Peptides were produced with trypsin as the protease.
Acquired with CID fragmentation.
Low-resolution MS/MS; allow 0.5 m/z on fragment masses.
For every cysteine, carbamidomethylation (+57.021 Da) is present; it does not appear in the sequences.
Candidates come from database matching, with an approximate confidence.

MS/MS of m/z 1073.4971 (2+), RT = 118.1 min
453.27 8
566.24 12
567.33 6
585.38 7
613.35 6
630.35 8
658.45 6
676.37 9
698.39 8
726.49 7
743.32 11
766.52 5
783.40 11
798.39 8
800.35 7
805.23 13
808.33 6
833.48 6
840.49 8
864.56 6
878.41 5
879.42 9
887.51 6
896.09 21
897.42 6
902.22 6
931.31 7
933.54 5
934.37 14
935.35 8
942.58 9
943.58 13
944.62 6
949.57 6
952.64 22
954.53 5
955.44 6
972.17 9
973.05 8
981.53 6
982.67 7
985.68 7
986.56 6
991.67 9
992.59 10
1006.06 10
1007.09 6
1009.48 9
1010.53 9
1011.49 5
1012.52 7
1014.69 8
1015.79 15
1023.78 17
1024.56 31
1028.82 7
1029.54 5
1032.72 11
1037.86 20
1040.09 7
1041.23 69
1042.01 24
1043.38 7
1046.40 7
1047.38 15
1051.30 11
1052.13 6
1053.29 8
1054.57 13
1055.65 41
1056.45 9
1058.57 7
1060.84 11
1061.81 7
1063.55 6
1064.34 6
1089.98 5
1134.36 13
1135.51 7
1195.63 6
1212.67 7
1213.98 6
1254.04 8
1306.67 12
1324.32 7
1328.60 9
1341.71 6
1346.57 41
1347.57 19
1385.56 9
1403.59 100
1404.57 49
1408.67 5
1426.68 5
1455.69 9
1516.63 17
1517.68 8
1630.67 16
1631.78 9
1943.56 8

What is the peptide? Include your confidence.
LEICNLGPDSLEEDELDGK
Reliability: 0.99

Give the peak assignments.
b5 630.35, y6 676.37, b6 743.32, b7-NH3 783.40, b7 800.35, y7 805.23, b8-H2O 879.42, y16++ 896.09, b8 897.42, y8 934.37, y8 iso1 935.35, y17-H2O++ 943.58, y17++ 952.64, b9 1012.52, y9-H2O 1029.54, y9 1047.38, y10 1134.36, y10 iso1 1135.51, b11-NH3 1195.63, b11 1212.67, y12-H2O 1328.60, b12 1341.71, y12 1346.57, y12 iso1 1347.57, y13-H2O 1385.56, y13 1403.59, y13 iso1 1404.57, y14 1516.63, y14 iso1 1517.68, y15 1630.67, y15 iso1 1631.78

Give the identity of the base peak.
It is y13 at m/z 1403.59: the last 13 residues (GPDSLEEDELDGK), charge 1+.